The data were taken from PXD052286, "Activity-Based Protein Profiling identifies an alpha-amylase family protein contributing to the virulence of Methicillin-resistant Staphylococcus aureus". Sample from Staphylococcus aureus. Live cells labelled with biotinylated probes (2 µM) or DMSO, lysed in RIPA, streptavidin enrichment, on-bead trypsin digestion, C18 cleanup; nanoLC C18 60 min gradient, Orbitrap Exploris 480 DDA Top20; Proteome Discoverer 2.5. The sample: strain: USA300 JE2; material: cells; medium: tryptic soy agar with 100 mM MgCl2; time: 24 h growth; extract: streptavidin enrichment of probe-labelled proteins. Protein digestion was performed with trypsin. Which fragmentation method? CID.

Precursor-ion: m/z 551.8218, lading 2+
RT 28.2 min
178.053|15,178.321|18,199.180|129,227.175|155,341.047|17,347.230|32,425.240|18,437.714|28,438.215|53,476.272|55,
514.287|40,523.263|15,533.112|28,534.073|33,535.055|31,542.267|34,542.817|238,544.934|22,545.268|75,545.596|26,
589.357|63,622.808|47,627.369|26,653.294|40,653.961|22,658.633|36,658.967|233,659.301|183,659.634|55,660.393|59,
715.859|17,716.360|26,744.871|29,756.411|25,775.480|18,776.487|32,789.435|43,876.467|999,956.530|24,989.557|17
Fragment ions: 199.180 = a2; 227.175 = b2; 347.230 = y3; 425.240 = b4-H2O; 476.272 = y4; 514.287 = b5; 542.817 = precursor-H2O++; 589.357 = y5; 627.369 = b6; 660.393 = y6; 756.411 = b7; 789.435 = y7; 876.467 = y8; 956.530 = b9; 989.557 = y9
Interpretation: IISEAIELSK, probability 0.99
Mods: none | Theoretical neutral mass: 1101.6281 Da | Error: +0.8 ppm | Intensity explained: 63% | Measured neutral mass: 1101.629 Da | Stretches of unproven order: L8-S9